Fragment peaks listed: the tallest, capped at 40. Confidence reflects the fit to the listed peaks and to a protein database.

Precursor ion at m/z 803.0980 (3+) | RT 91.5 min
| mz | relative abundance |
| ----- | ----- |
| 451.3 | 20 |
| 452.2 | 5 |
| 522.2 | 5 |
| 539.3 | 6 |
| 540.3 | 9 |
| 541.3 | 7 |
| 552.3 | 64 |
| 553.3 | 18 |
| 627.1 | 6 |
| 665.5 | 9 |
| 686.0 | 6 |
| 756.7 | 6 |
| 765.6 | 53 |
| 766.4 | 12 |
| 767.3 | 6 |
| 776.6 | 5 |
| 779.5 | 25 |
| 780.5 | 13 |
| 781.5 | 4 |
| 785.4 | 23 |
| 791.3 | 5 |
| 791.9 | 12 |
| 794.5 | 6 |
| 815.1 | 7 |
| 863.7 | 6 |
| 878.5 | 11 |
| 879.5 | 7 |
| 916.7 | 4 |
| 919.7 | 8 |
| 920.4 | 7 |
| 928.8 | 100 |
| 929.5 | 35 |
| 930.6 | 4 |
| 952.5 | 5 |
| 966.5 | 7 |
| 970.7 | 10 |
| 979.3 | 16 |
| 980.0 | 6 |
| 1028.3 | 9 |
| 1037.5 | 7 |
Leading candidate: [+304.2071]-TAN[+0.9840]C[+57.0215]TLANTNYVNITK[+304.2071]
Match confidence: 80%
Competing matches: something unlisted (prob. 20%)
Matched peaks:
mz,ion
451.3,y1
452.2,y1 isotope
552.3,y2
553.3,y2 isotope
665.5,y3
686.0,y9++
765.6,b11++
779.5,y4
780.5,y4 isotope
815.1,b12++
878.5,y5
879.5,y5 isotope
919.7,b14-H2O++
928.8,b14++
966.5,b6
979.3,b15++
1037.5,b7

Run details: Source organism: Rattus norvegicus. Recorded for this sample: strain: Sprague Dawley; material: supraoptic nucleus (neuronal cell bodies); group: treatments mixed within TMT plex: control and 48 h water deprivation; fraction: 13. The proteins were cleaved with trypsin. Data were collected with CID fragmentation on Orbitrap Fusion Lumos. Fragment tolerance: 0.5 m/z.